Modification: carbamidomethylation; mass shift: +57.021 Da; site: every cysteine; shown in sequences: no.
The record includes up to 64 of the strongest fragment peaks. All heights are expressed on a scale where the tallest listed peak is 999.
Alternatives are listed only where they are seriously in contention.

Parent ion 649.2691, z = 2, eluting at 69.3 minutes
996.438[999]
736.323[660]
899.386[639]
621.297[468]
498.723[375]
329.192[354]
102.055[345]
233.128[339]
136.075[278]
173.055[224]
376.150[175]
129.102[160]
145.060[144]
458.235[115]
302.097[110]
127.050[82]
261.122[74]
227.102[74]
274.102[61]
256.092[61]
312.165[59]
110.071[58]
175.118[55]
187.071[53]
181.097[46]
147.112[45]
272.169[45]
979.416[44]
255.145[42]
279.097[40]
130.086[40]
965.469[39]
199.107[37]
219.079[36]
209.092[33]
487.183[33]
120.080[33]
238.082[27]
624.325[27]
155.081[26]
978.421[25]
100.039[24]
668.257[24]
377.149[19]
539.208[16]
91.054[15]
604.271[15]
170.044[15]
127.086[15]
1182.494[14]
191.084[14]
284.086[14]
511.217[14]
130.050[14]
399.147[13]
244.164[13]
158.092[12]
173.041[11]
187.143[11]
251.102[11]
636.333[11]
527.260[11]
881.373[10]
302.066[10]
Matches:
1. N[+0.9840]GEPYDYEGPR: 0.99
Mods: deamidation on N1; Monoisotopic mass: 1296.5259 Da; Matched intensity: 87%; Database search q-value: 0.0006; From protein: Protein disulfide-isomerase (MEDL_18638, A0A8S3RB33); Position in protein: 121-131; Protein's organism: Mytilus edulis; Precursor neutral mass: 1296.524 Da; Residues whose order the peaks leave open: none
What each peak is: 175.118 y1; 272.169 y2; 329.192 y3; 458.235 y4; 621.297 y5; 736.323 y6; 899.386 y7; 996.438 y8; 498.723 y8 2+; 1182.494 y10; 173.055 b2; 302.097 b3; 399.147 b4; 158.092 y1-NH3; 255.145 y2-NH3; 312.165 y3-NH3; 604.271 y5-NH3; 881.373 y7-H2O; 978.421 y8-H2O; 979.416 y8-NH3; 284.086 b3-H2O; 145.060 a2; 274.102 a3; 127.086 GP-CO internal; 155.081 GP internal; 187.071 GE internal; 199.107 EP-CO internal; 209.092 EP-H2O internal; 227.102 EP internal; 233.128 PY-CO internal; 251.102 YD-CO internal; 261.122 PY internal; 279.097 YD internal; 376.150 PYD internal; 539.208 PYDY internal; 668.257 PYDYE internal; 102.055 imm(E); 136.075 imm(Y)

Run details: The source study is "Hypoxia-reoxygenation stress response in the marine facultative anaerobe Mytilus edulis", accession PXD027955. The sample is from Mytilus edulis. Sample details: material: digestive gland mitochondria; extract: phosphoprotein enrichment; treatment: hypoxia-reoxygenation (10 min anoxia, 15 min reoxygenation). The peptides result from digestion with trypsin. MS instrument: Q Exactive.